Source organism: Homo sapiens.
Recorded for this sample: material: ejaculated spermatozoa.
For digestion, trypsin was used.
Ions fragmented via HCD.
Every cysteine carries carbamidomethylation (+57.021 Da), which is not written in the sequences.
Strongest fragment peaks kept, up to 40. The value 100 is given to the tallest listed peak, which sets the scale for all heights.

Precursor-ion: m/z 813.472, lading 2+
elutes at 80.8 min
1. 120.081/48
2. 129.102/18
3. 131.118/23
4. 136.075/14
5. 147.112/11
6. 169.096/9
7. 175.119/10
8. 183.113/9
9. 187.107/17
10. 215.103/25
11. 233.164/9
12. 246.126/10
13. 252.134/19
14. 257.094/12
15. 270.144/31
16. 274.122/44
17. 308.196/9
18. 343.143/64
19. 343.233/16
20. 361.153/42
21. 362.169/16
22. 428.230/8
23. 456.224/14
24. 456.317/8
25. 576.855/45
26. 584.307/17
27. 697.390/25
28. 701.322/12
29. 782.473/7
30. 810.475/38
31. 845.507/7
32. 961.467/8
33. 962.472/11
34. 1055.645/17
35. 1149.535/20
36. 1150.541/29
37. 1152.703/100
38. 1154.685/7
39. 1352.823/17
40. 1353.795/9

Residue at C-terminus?
Residue: lysine (K).

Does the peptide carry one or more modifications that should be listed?
No, none.

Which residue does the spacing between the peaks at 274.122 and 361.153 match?
The two peaks differ by 87.031; this matches serine (S), residue mass 87.032.

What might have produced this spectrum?
ICSLPPIFEILPVK, very high, 99%

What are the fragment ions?
ion	m/z
y10+	1152.703
b3-H2O+	343.143
Imm-F	120.081
y10++	576.855
b2+	274.122
b3+	361.153
int. PPIFEI	697.390
y1-H2O+	129.102
y9+	1055.645
y12+	1352.823
int. PPIFE	584.307
y3+	343.233
b4-H2O+	456.224
y1+	147.112
a2+	246.126
int. LPP	308.196
y4+	456.317
y7+	845.507

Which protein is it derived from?
X-ray radiation resistance-associated protein 1 (XRRA1, Q6P2D8), residues 344 to 357.

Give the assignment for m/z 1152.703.
m/z 1152.703 = y10+; the last 10 residues (PPIFEILPVK), charge 1+.

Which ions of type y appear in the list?
y1, y3, y4, y7, y9, y10 and y12.